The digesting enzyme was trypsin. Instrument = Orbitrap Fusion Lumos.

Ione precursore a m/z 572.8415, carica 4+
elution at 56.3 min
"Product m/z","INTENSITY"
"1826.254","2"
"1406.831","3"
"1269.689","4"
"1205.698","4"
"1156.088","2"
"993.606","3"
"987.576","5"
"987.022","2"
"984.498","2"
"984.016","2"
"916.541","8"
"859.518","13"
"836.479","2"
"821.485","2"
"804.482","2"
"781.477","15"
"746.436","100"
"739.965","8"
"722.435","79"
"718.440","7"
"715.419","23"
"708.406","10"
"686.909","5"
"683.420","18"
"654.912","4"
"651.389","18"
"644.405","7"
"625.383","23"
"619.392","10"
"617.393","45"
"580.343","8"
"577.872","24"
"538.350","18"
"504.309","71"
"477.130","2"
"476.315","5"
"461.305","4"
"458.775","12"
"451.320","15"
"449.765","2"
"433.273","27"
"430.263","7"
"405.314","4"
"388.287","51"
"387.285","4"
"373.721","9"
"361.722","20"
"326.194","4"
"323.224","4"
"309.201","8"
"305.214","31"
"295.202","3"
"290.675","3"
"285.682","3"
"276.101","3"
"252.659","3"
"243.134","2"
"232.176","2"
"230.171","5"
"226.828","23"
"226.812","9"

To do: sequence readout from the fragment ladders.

The precursor is at m/z 572.8415, its charge is 4+, and its neutral mass is 2287.337 Da.

y ions, from the C-terminus, starting at water plus a proton (19.018):
y1 451.320: +432.302 = K(+304.21)
y2 538.350: +87.030 = S
y3 625.383: +87.033 = S
y4 722.435: +97.052 = P
MH+ exceeds the last y ion by 1565.91, corresponding to residues not identified by this step

We read the b series from the N-terminus, starting from a proton (1.007):
b1 433.273: +432.266 = Q with the terminal +304.21
b2 504.309: +71.036 = A
b3 617.393: +113.084 = L/I
b4 746.436: +129.043 = E
b5 859.518: +113.082 = L/I
b6 916.541: +57.023 = G
b7 987.576: +71.035 = A

Across the two ladders, b 987.576 to the complement of y 722.435: 579.34 = a gap (could be K(+304.21) + M(+15.99), in either order)

Putting the steps together: [+304.2071]-QALELGA<gap 579.34>PSSK[+304.2071]. This is not a full sequence. Leu and Ile weigh the same, so both are written L.

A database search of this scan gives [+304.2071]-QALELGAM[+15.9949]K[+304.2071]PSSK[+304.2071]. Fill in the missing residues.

579.34 = M[+15.9949]K[+304.2071] (calculated 579.338)
The whole peptide comes to 2287.339 Da, against 2287.337 measured.

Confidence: 99%
Identified fragments:
- b4, 746.436
- y4, 722.435
- b2, 504.309
- b3, 617.393
- cleaved tag, 305.214
- b1, 433.273
- y5^2+, 577.872
- y8^2+, 715.419
- y3, 625.383
- y4^2+, 361.722
- y2, 538.350
- y8-CH4SO^2+, 683.420
- y6^2+, 651.389
- y1, 451.320
- b5, 859.518
- y6-CH4SO^2+, 619.392
- internal GAM[+15.9949]K[+304.2071], 708.406
- b6, 916.541
- internal M[+15.9949]K[+304.2071], 580.343
- a4, 718.440
- b7, 987.576
- a2, 476.315
- y7^2+, 686.909
- y7-CH4SO^2+, 654.912
- internal GAM[+15.9949], 276.101
- y10-CH4SO^2+, 804.482
- internal LE, 243.134
- y10^2+, 836.479